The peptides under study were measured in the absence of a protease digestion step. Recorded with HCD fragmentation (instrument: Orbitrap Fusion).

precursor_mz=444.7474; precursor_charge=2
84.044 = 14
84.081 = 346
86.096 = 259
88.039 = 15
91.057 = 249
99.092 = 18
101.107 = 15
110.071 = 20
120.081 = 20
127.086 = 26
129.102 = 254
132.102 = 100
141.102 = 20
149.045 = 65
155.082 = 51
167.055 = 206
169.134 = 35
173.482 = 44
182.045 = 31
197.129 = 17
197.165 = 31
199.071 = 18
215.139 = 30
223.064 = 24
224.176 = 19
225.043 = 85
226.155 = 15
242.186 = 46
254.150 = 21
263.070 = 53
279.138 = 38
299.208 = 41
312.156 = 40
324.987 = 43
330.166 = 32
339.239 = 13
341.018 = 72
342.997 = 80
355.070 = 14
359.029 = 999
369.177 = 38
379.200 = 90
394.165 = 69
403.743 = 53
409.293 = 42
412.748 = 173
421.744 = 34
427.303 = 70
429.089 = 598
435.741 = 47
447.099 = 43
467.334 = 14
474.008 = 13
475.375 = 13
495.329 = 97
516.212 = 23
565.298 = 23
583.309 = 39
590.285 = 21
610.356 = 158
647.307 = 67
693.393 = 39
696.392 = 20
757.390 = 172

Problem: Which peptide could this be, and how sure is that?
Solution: KLGPVDM[+15.9949]L (99%)

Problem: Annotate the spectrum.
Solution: y1 +L = 132.102; y2 +M[+15.9949] = 279.138; y3 +D = 394.165; y5 +PV = 590.285; y6 +G = 647.307; b2 +KL = 242.186; b3 +G = 299.208; b5 +PV = 495.329; b6 +D = 610.356; b7 +M[+15.9949] = 757.390; b7^2+ = 379.200; y2-CH4SO = 215.139; y3-CH4SO = 330.166; y6-CH4SO = 583.309; y7-CH4SO = 696.392; b2-H2O = 224.176; b7-CH4SO = 693.393; a1 = 101.107; a5 = 467.334; precursor-CH4SO^2+ = 412.748; precursor-H2O^2+ = 435.741; internal GPV = 254.150; internal PVD = 312.156; internal GPVD = 369.177; imm(K-NH3) = 84.081; imm(L/I) = 86.096; imm(D) = 88.039